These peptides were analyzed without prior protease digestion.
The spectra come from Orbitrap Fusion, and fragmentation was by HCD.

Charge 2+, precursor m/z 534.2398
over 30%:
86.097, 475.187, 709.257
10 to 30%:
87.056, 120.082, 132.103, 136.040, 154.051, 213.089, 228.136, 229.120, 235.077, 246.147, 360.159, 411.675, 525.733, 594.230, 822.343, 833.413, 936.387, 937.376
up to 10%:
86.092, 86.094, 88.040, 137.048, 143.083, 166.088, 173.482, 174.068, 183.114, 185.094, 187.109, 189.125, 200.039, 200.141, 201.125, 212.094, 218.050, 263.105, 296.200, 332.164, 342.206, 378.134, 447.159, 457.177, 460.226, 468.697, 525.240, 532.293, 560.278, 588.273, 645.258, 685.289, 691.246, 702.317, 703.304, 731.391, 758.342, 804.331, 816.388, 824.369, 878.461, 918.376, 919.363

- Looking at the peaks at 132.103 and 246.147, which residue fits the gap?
  Subtraction gives 114.044, which matches the residue mass of asparagine (N) (114.043).

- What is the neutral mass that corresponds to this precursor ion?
  1066.465 Da, which is the difference m/z − 1.00728 multiplied by 2.

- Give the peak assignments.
  132.103 = y1 +L; 246.147 = y2 +N; 833.413 = y7; 235.077 = b2 +SM(ox); 447.159 = b4 +PD; 594.230 = b5 +F; 709.257 = b6 +D; 822.343 = b7 +L; 936.387 = b8 +N; 228.136 = y2-H2O; 229.120 = y2-NH3; 342.206 = y3-NH3; 816.388 = y7-NH3; 645.258 = b6-CH4SO; 691.246 = b6-H2O; 758.342 = b7-CH4SO; 804.331 = b7-H2O; 918.376 = b8-H2O; 919.363 = b8-NH3; 525.240 = p-H2O++; 525.733 = p-NH3++; 185.094 = PD-CO internal; 213.089 = PD internal; 263.105 = DF internal; 360.159 = PDF internal; 378.134 = DFD internal; 475.187 = PDFD internal; 588.273 = PDFDL internal; 702.317 = PDFDLN internal; 86.097 = imm L/I; 87.056 = imm N; 88.040 = imm D; 120.082 = imm F

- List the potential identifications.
  SM(ox)PDFDLNL
Confidence in the match: secure
Also possible: -

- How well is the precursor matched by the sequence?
  Calculated m/z 534.2393 implies an error of +0.9 ppm.